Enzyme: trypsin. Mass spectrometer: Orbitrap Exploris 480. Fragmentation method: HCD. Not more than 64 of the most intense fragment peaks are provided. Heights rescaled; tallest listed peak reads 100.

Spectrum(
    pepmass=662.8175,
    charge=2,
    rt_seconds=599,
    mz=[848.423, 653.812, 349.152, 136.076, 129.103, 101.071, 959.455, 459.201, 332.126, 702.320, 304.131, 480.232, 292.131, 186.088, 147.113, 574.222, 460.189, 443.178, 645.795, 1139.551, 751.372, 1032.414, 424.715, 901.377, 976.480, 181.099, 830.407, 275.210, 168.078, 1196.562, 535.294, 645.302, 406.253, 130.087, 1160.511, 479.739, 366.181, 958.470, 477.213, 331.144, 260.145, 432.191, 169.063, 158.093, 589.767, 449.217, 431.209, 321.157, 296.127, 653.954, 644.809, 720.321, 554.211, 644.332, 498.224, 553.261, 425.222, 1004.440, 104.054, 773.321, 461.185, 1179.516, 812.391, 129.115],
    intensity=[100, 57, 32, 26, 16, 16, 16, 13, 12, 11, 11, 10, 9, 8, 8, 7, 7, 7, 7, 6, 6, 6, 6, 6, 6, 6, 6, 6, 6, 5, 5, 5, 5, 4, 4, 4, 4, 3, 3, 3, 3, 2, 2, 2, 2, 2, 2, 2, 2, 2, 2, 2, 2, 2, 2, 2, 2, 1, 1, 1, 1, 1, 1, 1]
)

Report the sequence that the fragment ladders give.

Neutral precursor mass: 1323.620 Da, from m/z 662.8175 at charge 2+.

Beginning at water plus a proton (19.018), read the y ions from the C-terminus:
y1 147.113: +128.095 = K
y2 275.210: +128.097 = K
y3 406.253: +131.043 = M
y4 535.294: +129.041 = E
y6 751.372: +216.078 = maybe C + L/I, or D + T, or E + S; order not shown
y7 848.423: +97.051 = P
y8 976.480: +128.057 = Q
y9 1139.551: +163.071 = Y
y10 1196.562: +57.011 = G
What is left from the last y ion to MH+: 128.07 = Q

Series: b; read from: N-terminus; start: a proton (1.007):
b2 186.088: +185.081 = maybe A + N, or G + Q; order not shown
b3 349.152: +163.064 = Y
b4 477.213: +128.061 = Q

The steps fix QGYQP[gap 216.078]EMKK, where a mass stands for residues that they leave open.

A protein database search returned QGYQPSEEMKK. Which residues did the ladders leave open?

SE weighs 216.075, for the gap of 216.078.
Whole peptide: calculated 1323.613 Da, measured 1323.620.

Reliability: firm, 99%
Ions assigned:
- 101.071: a1+
- 104.054: immonium M
- 129.103: y1-H2O+
- 130.087: y1-NH3+
- 136.076: immonium Y
- 147.113: y1+
- 158.093: a2+
- 168.078: b2-H2O+
- 169.063: b2-NH3+
- 186.088: b2+
- 260.145: MK internal
- 275.210: y2+
- 292.131: YQ internal
- 321.157: a3+
- 331.144: b3-H2O+
- 332.126: b3-NH3+
- 349.152: b3+
- 406.253: y3+
- 424.715: y7++
- 443.178: PSEE internal
- 449.217: a4+
- 459.201: b4-H2O+
- 460.189: b4-NH3+
- 477.213: b4+
- 479.739: y8-H2O++
- 480.232: y8-NH3++
- 535.294: y4+
- 574.222: PSEEM internal
- 589.767: b10++
- 653.812: p-H2O++
- 702.320: PSEEMK internal
- 751.372: y6+
- 773.321: b7-NH3+
- 830.407: y7-H2O+
- 848.423: y7+
- 901.377: b8-H2O+
- 958.470: y8-H2O+
- 959.455: y8-NH3+
- 976.480: y8+
- 1032.414: b9-H2O+
- 1139.551: y9+
- 1160.511: b10-H2O+
- 1196.562: y10+